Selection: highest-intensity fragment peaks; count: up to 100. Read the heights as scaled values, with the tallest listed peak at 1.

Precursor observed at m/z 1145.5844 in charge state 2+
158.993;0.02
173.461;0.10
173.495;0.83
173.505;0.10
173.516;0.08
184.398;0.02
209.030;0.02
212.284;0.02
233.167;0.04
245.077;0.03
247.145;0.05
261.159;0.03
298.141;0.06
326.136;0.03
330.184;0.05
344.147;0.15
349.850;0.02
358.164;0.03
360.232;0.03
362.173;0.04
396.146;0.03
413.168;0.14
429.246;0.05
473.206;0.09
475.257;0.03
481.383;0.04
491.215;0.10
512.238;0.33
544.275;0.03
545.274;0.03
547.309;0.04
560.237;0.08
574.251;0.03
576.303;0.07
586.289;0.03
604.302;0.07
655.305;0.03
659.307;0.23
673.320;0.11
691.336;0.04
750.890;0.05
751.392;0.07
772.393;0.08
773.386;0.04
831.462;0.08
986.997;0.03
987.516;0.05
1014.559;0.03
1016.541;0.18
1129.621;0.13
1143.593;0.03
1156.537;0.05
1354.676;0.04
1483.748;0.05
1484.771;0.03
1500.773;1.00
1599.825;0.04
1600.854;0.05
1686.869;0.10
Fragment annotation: 1500.773 y14, 1016.541 y10, 344.147 b3, 1129.621 y11, 673.320 b6-H2O, 491.215 b4, 1686.869 y16, 473.206 b4-H2O, 831.462 y8, 772.393 b7-H2O, 604.302 b5, 751.392 y14^2+i, 576.303 a5, 1483.748 y14-NH3, 247.145 int(VF), 750.890 y14^2, 1599.825 y15, 691.336 b6, 233.167 int(FL-CO), 362.173 int(DVF), 547.309 y5, 326.136 b3-H2O, 586.289 b5-H2O, 261.159 int(FL), 1014.559 y19-H2O^2, 475.257 int(DVFL), 245.077 b2
Proposed sequence: EDVFLSVPC[Carboxymethyl]ILGQNGISDVVK 99%
Calculated mass: 2289.1562 Da
Explained intensity: 50%
Bond coverage: 10 of 20
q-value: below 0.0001
Neutral mass: 2289.154 Da

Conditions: Sample source (organism): Sus scrofa. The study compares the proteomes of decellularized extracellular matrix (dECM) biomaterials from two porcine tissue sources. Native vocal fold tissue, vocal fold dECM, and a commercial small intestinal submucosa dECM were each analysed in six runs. Conditions of this sample: material: vocal fold; treatment: native (not decellularized). Digestion of the proteins employed trypsin. Spectra from Orbitrap Fusion.